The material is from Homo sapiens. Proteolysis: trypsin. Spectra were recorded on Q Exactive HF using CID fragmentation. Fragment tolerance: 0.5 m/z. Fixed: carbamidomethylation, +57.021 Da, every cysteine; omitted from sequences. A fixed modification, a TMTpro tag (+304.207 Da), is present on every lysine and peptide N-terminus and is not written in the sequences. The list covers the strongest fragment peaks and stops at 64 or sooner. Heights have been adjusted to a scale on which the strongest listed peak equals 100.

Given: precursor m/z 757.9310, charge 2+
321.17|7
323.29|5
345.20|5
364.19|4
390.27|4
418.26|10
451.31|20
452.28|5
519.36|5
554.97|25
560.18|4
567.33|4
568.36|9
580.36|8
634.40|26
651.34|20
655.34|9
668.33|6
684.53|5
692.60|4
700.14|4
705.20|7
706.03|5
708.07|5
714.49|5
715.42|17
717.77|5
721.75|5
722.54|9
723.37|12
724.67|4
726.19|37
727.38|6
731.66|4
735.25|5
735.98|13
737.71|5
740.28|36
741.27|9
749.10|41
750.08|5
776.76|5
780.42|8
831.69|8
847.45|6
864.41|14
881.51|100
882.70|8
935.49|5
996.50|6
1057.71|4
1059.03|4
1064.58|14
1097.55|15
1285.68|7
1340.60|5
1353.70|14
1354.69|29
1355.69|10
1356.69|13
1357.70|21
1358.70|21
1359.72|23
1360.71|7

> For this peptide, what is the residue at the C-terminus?
Lysine (K)

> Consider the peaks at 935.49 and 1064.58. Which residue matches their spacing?
Here the gap is 129.09, a match for glutamate (E) with its residue mass of 129.04.

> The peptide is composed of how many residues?
The peptide has 8 residues.

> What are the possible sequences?
- LTDTEAEK (near certain, 99%)

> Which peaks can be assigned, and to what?
y5 881.51
precursor-H2O^2+ 749.10
b3 634.40
y3 651.34
y1 451.31
y7 1097.55
b5 864.41
b7 1064.58
b1 418.26
y2 580.36
y5 13C 882.70
y4 780.42
y6 996.50
b5-NH3 847.45
b2 519.36
b6 935.49
y1 13C 452.28
a1 390.27